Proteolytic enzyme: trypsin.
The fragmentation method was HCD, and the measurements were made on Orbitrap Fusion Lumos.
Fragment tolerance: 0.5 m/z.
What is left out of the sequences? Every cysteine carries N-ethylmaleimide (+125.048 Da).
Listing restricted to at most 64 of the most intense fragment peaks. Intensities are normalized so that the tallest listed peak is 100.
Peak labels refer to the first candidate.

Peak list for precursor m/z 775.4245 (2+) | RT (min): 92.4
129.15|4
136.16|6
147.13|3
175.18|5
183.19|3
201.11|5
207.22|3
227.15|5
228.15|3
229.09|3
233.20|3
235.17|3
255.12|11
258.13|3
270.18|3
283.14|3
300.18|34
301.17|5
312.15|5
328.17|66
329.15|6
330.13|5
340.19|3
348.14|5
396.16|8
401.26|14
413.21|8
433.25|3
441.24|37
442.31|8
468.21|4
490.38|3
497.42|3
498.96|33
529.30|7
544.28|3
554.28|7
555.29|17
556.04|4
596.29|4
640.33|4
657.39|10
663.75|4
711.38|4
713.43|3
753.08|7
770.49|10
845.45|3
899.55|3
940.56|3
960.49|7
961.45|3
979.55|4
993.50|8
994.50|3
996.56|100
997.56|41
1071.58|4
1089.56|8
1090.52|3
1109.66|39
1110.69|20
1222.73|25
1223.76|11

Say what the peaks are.
y8	996.56
b2	328.17
y8 13C	997.56
y9	1109.66
b3	441.24
a2	300.18
y8++	498.96
y10	1222.73
y9 13C	1110.69
y9++	555.29
y3	401.26
y10 13C	1223.76
y5	657.39
y6	770.49
a3	413.21
b3 13C	442.31
y4	529.30
b4	554.28
a1	201.11
y1	175.18
y5-NH3	640.33
y8-NH3	979.55
y7	899.55

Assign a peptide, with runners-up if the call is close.
CVILPEIQKPER (confidence 0.99)

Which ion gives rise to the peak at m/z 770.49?
mz=770.49; ion=y6; description=the last 6 residues (IQKPER), charge 1+

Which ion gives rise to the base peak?
The peak at m/z 996.56 comes from y8, that is, the last 8 residues (PEIQKPER), charge 1+.

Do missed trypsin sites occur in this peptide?
No missed cleavages.

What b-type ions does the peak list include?
b2, b3 and b4.